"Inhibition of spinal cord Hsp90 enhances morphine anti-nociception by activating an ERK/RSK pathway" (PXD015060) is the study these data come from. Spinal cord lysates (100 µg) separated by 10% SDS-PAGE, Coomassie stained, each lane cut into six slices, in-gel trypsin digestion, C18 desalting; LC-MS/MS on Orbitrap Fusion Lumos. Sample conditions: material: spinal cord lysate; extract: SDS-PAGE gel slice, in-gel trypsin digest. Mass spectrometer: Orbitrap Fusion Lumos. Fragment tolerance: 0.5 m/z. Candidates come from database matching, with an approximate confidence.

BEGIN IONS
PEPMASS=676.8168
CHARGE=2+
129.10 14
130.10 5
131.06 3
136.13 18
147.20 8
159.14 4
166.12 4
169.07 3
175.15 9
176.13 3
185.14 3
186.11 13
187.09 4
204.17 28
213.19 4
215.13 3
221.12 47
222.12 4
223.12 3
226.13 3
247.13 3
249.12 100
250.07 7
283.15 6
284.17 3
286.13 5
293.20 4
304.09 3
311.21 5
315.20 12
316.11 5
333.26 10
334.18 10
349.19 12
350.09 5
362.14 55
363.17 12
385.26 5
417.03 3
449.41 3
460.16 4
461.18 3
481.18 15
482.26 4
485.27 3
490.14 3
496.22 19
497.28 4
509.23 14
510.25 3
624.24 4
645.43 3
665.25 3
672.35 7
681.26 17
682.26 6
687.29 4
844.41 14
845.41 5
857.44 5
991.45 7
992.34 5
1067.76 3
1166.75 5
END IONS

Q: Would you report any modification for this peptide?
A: Yes. What should be reported: ammonia loss on the N-terminus.

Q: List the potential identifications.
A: [-17.0265]-QHLFYGQYEGK (prob. 0.99)

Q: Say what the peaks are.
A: b2+ 249.12; b3+ 362.14; a2+ 221.12; y2+ 204.17; y4+ 496.22; imm Y 136.13; y6+ 681.26; a4+ 481.18; y7+ 844.41; y1-H2O+ 129.10; b4+ 509.23; y2-H2O+ 186.11; y3-H2O+ 315.20; b3+ M+1 363.17; a3+ 334.18; y3+ 333.26; y1+ 147.20; b5+ 672.35; y8+ 991.45; y6+ M+1 682.26; y8+ M+1 992.34; b7+ 857.44; y7+ M+1 845.41; y5+ 624.24; y4+ M+1 497.28; b4+ M+1 510.25

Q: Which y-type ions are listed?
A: y1, y2, y3, y4, y5, y6, y7 and y8.

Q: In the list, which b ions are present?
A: b2, b3, b4, b5 and b7.

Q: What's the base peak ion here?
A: At m/z 249.12 the ion is b2+, which denotes the first 2 residues (QH), charge 1+.

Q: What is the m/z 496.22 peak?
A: m/z 496.22 is y4+: the last 4 residues (YEGK), charge 1+.